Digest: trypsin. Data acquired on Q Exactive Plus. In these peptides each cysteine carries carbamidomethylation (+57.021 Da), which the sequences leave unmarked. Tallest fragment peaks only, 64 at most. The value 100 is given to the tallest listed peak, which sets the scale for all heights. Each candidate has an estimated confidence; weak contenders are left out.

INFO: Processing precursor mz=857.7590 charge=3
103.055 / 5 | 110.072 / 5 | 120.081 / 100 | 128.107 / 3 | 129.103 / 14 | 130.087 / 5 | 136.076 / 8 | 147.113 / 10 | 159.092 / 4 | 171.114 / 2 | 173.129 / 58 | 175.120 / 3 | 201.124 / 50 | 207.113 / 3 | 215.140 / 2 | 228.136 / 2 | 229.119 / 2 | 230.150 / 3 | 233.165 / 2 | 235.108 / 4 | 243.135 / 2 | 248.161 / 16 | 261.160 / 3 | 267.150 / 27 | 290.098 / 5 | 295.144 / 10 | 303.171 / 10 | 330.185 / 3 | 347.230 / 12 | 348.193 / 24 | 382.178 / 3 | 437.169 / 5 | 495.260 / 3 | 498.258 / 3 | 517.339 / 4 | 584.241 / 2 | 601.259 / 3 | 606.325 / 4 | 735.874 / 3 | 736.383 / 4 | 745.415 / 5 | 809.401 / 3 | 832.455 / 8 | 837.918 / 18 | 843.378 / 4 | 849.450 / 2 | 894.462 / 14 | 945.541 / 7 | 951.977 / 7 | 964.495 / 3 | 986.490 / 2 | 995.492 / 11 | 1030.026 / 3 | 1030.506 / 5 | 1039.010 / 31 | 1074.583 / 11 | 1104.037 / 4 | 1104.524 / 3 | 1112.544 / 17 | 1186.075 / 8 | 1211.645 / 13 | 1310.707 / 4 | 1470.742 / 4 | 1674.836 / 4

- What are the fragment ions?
  147.113 [y1 +K], 248.161 [y2 +T], 347.230 [y3 +V], 517.339 [y5 +GI], 832.455 [y8 +SNN], 945.541 [y9 +L], 1074.583 [y10 +E], 1211.645 [y11 +H], 606.325 [y11++], 1310.707 [y12 +V], 1470.742 [y13 +C], 735.874 [y13++], 1674.836 [y15 +GF], 837.918 [y15++], 894.462 [y16++ +I], 951.977 [y17++ +D], 995.492 [y18++ +S], 1039.010 [y19++ +S], 1112.544 [y20++ +F], 1186.075 [y21++ +F], 201.124 [b2 +SL], 348.193 [b3 +F], 495.260 [b4 +F], 129.103 [y1-H2O], 130.087 [y1-NH3], 230.150 [y2-H2O], 986.490 [y18-H2O++], 1104.037 [y20-NH3++], 330.185 [b3-H2O], 173.129 [a2], 171.114 [internal IG], 207.113 [internal FS-CO], 215.140 [internal EL-CO], 229.119 [internal DI], 233.165 [internal LF-CO], 235.108 [internal FS], 243.135 [internal EL], 261.160 [internal LF], 267.150 [internal FF-CO], 290.098 [internal SSD], 295.144 [internal FF], 382.178 [internal FFS], 437.169 [internal FSSD], 110.072 [immonium H], 120.081 [immonium F]

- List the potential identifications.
  SLFFSSDIGFCVHELSNNGIVTK
Conf.: almost certain
Other contenders: n/a

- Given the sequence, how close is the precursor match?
  Compared with the calculated m/z (857.7565), the error amounts to +3.0 ppm.

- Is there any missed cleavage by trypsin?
  Count: 0.

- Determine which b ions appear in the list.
  b2, b3 and b4.